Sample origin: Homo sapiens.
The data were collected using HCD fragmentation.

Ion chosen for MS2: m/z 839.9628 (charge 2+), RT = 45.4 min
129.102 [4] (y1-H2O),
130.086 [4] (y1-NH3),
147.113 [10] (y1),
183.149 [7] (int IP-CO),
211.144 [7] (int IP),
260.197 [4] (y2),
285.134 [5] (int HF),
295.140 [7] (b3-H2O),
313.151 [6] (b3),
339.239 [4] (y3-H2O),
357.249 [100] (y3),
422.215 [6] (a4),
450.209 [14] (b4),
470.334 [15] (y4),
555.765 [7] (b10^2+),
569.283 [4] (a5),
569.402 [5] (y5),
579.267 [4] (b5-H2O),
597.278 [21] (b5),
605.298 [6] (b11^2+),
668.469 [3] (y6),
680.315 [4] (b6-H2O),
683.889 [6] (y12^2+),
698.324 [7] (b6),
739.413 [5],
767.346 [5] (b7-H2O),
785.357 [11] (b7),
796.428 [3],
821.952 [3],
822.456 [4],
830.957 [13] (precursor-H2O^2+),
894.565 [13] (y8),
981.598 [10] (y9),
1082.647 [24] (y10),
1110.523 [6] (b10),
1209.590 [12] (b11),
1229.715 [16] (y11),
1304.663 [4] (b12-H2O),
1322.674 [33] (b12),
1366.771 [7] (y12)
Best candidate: PSQHFTSPEVVIPLK - almost certain
Mods: none | Molecular formula: C78H123N19O22 | Theoretical neutral mass: 1677.9090 Da | Share of listed intensity explained: 97% | Bond coverage: 11 of 14 | Species: Homo sapiens | Measured neutral mass: 1677.911 Da